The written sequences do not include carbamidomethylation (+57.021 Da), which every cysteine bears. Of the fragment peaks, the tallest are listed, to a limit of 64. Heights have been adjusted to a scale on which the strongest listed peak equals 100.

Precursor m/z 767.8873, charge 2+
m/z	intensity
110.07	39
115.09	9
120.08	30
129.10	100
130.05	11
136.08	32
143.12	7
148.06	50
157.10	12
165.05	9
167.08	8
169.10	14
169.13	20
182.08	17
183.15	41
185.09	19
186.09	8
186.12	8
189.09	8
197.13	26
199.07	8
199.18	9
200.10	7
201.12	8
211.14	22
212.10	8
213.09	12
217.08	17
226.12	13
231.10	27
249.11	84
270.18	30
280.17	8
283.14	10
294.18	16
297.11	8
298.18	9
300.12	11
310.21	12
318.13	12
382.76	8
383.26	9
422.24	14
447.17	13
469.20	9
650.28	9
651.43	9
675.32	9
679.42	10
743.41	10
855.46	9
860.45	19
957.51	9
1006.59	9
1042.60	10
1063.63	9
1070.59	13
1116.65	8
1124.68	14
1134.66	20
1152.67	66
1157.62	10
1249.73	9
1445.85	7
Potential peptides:
1) VGLLKDM[Oxidation]SPLSETE	99%
Elemental formula: C65H111N15O25S
Monoisotopic mass: 1533.7596 Da
Precursor mass error: +0.3 ppm
Species: Homo sapiens
Precursor neutral mass: 1533.760 Da
Order not shown by the fragments: V1-G2, K5-S8
Ion assignments: y1 at 148.06; y2 at 249.11; y6 at 675.32; b2 at 157.10; b3 at 270.18; b4 at 383.26; b8 at 860.45; b9 at 957.51; b10 at 1070.59; b11 at 1157.62; y1-18 at 130.05; y2-18 at 231.10; y4-18 at 447.17; b10-64 at 1006.59; a2 at 129.10; a10 at 1042.60; internal-SPL-18 at 280.17; internal-SPL at 298.18; internal-SET-18 at 300.12; internal-SET at 318.13

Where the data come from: organism=Homo sapiens. Conditions of this sample: strain: HEK 293T cells (expression host); material: purified recombinant Sgk3 protein; extract: GluC digest. Proteolysis: Glu-C. The data come from Q Exactive. Note that fragments of known charge are reported as if singly charged.